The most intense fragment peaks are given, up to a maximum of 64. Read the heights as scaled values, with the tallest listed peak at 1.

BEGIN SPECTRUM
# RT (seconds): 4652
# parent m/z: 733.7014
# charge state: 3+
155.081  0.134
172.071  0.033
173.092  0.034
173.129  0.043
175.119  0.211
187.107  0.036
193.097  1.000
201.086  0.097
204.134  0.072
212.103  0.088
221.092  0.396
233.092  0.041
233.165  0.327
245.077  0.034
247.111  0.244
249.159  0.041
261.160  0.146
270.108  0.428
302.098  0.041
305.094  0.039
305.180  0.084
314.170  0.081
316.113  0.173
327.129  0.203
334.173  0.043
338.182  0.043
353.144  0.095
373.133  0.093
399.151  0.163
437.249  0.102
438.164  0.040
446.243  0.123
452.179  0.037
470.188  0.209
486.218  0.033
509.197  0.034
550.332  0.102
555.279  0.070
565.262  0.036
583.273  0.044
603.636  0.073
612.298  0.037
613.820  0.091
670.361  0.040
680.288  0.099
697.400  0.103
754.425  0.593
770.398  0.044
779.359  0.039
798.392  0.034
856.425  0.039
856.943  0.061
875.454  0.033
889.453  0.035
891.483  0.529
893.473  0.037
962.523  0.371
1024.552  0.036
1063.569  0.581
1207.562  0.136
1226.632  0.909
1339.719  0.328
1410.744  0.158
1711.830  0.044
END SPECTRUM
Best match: GYLGPGDEAIYTAHGFLVYR
Confidence: very strong
Elemental formula: C103H147N25O29; Share of listed intensity explained: 84%; From protein: Histidinol-phosphate aminotransferase (hisC, A0A1I7NQ58); Residues: 100-119; Order taken from the database: G1-Y2, G4-P5, G6-D7
Peak labels:
* 175.119 = y1
* 338.182 = y2
* 437.249 = y3
* 550.332 = y4
* 697.400 = y5
* 754.425 = y6
* 891.483 = y7
* 446.243 = y7^2
* 962.523 = y8
* 1063.569 = y9
* 1226.632 = y10
* 613.820 = y10^2
* 1339.719 = y11
* 670.361 = y11^2
* 1410.744 = y12
* 770.398 = y13^2
* 1711.830 = y15
* 856.425 = y15^2
* 221.092 = b2
* 334.173 = b3
* 193.097 = a2
* 155.081 = int. GP
* 173.092 = int. TA
* 201.086 = int. EA
* 212.103 = int. GPG
* 233.165 = int. FL-CO
* 245.077 = int. DE
* 261.160 = int. FL
* 270.108 = int. PGD
* 302.098 = int. GDE
* 314.170 = int. EAI
* 316.113 = int. DEA
* 327.129 = int. GPGD
* 373.133 = int. GDEA
* 399.151 = int. PGDE
* 470.188 = int. PGDEA
* 583.273 = int. PGDEAI

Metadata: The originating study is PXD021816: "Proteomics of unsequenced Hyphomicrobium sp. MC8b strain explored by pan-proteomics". Organism(s): Hyphomicrobium sp. MC8b. Cell pellets lysed in LDS buffer with bead beating; short SDS-PAGE, single gel band in-gel trypsin digestion; nanoLC C18 90-min gradient on Q Exactive HF, Top20 data-dependent HCD, label-free quantification. Peptides were produced with trypsin as the protease. Instrument = Q Exactive HF.